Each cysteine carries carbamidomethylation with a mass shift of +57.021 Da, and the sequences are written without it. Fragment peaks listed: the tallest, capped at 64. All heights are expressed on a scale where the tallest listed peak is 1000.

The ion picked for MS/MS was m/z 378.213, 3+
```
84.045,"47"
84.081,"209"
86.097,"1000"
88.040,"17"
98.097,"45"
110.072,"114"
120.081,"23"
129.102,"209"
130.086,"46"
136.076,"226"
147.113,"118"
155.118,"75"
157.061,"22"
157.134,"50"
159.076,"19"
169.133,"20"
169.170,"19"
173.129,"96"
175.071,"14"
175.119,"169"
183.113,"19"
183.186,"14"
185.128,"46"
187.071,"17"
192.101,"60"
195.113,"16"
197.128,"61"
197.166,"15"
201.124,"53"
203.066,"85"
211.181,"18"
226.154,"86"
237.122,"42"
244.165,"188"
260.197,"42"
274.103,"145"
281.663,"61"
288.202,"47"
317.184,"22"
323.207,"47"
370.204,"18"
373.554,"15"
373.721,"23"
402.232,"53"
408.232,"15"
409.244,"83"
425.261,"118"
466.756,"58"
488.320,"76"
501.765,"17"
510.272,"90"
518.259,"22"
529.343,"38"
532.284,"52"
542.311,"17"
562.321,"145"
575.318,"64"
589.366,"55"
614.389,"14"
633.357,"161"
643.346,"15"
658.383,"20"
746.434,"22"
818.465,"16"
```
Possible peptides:
1. ISDALAHHLR	99%
PTMs: none
Molecular formula: C49H81N17O14
Intensity explained: 56%
Cleavages seen: 9 of 9
Source protein: Activity-dependent neuroprotector homeobox protein (ADNP, Q9H2P0)
Residues: 635-644
Organism: Homo sapiens
Neutral mass: 1131.617 Da
Residues whose order the peaks leave open: none
Assigned peaks:
immonium L/I 86.097
immonium D 88.040
immonium H 110.072
int AL-CO 157.134
int DA-CO 159.076
a2 173.129
int SD-CO 175.071
y1 175.119
b2-H2O 183.113
int AL 185.128
int DA 187.071
b2 201.124
int SD 203.066
int SDA 274.103
y4++ 281.663
y2 288.202
y5++ 317.184
y6++ 373.721
y3-NH3 408.232
y7++ 409.244
y3 425.261
y8++ 466.756
y9-NH3++ 501.765
y9++ 510.272
y4 562.321
y5 633.357
y6 746.434

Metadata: Sample organism: Homo sapiens. Sample details: material: peripheral blood mononuclear cell nuclear extract; treatment: none (nuclear proteome); extract: nuclear extract, FASP digest; method: label-free, SAX fractionation; fraction: SAX pH 11. Ion dissociation was performed by HCD.